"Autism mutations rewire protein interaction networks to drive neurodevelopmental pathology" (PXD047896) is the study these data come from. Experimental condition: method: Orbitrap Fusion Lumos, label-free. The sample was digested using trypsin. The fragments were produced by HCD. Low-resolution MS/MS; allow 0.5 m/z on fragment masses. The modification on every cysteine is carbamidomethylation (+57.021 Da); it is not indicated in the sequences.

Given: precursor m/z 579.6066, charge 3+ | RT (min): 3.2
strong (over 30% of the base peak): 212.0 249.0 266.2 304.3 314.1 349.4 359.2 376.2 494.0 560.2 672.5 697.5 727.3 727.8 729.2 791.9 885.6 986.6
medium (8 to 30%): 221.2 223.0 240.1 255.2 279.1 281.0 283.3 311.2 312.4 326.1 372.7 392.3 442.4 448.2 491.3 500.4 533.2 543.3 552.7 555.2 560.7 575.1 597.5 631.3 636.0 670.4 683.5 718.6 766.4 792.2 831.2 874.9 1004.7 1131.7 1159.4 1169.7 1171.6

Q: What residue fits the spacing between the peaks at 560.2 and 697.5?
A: Observed 137.3, residue mass 137.1, matched to histidine (H).

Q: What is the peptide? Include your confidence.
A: HQQGQGDDSSHKKER 99%

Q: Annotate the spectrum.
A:
ion	m/z
b2	266.2
y4++	281.0
y2	304.3
y5++	349.4
b7++	376.2
y8++	494.0
y4-NH3	543.3
y4	560.2
y12++	672.5
y5	697.5
y8	986.6

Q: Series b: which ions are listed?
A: b2 and b7.

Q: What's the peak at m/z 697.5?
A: m/z 697.5 is y5: the last 5 residues (HKKER), charge 1+.

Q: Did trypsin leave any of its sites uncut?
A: Missed sites: 2, after K12 and K13.

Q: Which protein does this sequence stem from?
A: Dual specificity tyrosine-phosphorylation-regulated kinase 1A (DYRK1A, Q13627), residues 119 to 133.